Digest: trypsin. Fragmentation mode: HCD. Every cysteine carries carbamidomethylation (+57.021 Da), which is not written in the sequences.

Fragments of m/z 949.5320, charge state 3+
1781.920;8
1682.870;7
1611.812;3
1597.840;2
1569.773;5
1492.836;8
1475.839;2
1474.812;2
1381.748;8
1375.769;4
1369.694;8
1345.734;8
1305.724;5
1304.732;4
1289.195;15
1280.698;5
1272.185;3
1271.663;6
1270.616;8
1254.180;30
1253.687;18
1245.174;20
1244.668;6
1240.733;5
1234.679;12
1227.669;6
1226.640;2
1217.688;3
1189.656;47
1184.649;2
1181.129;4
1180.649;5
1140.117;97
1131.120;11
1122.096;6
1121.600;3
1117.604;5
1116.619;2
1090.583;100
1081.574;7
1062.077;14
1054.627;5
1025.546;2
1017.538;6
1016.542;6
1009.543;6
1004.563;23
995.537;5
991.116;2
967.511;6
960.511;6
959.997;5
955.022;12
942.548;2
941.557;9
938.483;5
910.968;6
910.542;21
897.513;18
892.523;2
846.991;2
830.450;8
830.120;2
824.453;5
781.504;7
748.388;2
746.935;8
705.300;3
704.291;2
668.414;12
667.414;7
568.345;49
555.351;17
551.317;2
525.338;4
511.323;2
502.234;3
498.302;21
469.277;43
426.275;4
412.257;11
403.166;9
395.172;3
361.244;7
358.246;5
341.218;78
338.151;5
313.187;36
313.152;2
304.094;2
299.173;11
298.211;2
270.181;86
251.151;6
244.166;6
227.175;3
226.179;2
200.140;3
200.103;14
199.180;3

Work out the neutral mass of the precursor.
2845.574 Da. Working: subtract the proton mass 1.00728 from the m/z, then multiply by 3.

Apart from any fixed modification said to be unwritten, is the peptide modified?
Yes. Modification entry: carbamylation on the N-terminus.

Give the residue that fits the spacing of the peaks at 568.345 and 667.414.
Taking the difference yields 99.069, in agreement with valine (V), residue mass 99.068.

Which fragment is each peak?
1090.583: y20++; 1140.117: y21++; 270.181: b2; 341.218: b3; 568.345: b5; 1189.656: y22++; 469.277: b4; 313.187: internal LAQ; 1254.180: y23++ isotope; 1004.563: y18++; 910.542: y8; 498.302: y4; 1245.174: y23-NH3++; 897.513: y16++; 1253.687: y23++; 1289.195: y24++; 200.103: internal AQ; 1062.077: y19++; 1234.679: b23-H2O++; 668.414: y6; 955.022: y17++; 1131.120: y21-H2O++; 299.173: internal AQV; 412.257: internal LAQV; 746.935: y13++; 1492.836: y13; 1345.734: y25++; 1081.574: b20-NH3++; 781.504: y7; 361.244: y3; 667.414: b6; 960.511: b18-NH3++; 251.151: internal IH; 1244.668: y23-H2O++; 1280.698: y24-NH3++; 1180.649: y22-H2O++; 959.997: b18-H2O++; 995.537: y18-H2O++; 1181.129: y22-NH3++; 1121.600: y10-NH3; 846.991: y15++; 892.523: y8-H2O; 1474.812: y13-H2O; 1475.839: y13-NH3; 551.317: b5-NH3; 1025.546: y9

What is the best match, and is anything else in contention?
[Carbamyl]-ILAQVVGDVDTSLPRTLDELGIHLTK
P(correct): 0.90
Close rivals: n/a

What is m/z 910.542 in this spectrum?
The peak at m/z 910.542 is the ion y8, which here means the last 8 residues (ELGIHLTK), charge 1+.